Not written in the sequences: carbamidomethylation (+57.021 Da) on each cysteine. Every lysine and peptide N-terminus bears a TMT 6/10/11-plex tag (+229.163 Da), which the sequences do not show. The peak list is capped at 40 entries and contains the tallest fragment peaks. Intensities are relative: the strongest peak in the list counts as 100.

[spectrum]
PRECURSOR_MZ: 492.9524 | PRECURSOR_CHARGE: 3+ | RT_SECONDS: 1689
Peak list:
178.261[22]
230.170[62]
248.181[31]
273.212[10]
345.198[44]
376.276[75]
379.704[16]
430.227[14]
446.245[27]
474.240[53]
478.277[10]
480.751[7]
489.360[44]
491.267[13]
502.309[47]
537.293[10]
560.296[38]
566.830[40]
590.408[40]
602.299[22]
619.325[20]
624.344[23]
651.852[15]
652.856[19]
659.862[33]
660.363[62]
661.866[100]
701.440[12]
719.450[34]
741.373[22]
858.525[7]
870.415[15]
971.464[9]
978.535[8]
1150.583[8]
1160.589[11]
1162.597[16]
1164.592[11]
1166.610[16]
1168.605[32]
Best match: DEQRETLK (near certain)
Modified residues: only the fixed ones; Calculated mass: 1475.8350 Da; Precursor mass error: +0.3 ppm; Cleavages seen: 7 of 7; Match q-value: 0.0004
Explained peaks: y1 = 376.276 | y2 = 489.360 | y3 = 590.408 | y4 = 719.450 | y6++ = 502.309 | y7++ = 566.830 | b1 = 345.198 | b2 = 474.240 | b3 = 602.299 | b4++ = 379.704 | y4-H2O = 701.440 | y5-NH3 = 858.525 | b4-NH3 = 741.373 | b5-NH3 = 870.415 | b6-NH3 = 971.464 | a2 = 446.245 | cleaved tag = 230.170

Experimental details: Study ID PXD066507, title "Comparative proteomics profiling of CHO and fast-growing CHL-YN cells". Species sampled: Cricetulus griseus. Recorded for this sample: tmt channels: CHO-K1-IgG cells, CHL-YN-IgG cells, lung tissue (triplicates); fraction: 23. Protease: trypsin. Recorded with HCD fragmentation (instrument: Orbitrap Fusion Lumos).